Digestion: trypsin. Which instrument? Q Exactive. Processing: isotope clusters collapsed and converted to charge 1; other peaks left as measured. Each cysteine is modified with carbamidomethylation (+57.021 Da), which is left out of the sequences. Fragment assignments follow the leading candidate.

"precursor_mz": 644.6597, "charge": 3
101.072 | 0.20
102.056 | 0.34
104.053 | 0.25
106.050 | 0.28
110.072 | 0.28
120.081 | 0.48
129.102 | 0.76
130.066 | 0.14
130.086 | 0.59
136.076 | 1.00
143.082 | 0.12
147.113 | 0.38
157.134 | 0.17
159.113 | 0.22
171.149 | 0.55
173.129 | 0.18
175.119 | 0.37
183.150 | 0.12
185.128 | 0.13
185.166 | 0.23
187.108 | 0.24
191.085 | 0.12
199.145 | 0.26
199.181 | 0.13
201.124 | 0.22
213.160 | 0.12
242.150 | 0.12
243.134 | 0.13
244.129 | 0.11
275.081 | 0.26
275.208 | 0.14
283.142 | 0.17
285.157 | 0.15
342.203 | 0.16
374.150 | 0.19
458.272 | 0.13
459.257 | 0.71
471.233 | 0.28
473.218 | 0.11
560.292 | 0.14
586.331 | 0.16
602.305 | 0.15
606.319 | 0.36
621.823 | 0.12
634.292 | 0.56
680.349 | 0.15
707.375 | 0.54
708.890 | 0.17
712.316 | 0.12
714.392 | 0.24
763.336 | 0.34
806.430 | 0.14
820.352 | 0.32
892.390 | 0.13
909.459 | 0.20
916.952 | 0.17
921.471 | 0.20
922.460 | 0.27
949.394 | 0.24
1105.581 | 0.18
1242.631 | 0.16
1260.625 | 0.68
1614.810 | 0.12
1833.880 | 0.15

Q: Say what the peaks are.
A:
immonium E 102.06
immonium M 104.05
immonium H 110.07
immonium F 120.08
y1-H2O 129.10
y1-NH3 130.09
y1 147.11
a2 159.11
b2 187.11
y2-NH3 201.12
y5 459.26
y6 606.32
y12²⁺ 621.82
y7 707.38
y8 806.43
y17²⁺ 916.95
y9 921.47
y11 1105.58
y12 1242.63
y15 1614.81

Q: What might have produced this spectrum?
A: VSMEDKHAIDVTFPSGAK [good, 90%]

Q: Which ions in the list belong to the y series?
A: y1, y5, y6, y7, y8, y9, y11, y12, y15 and y17.

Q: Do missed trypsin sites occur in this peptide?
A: 1, C-terminal to K6.

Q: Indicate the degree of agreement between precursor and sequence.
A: A theoretical m/z of 644.6559 puts the error at +5.9 ppm.

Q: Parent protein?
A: protein-serine/threonine phosphatase (Tb05.30H13.1000, Q57V97), residues 166 to 183.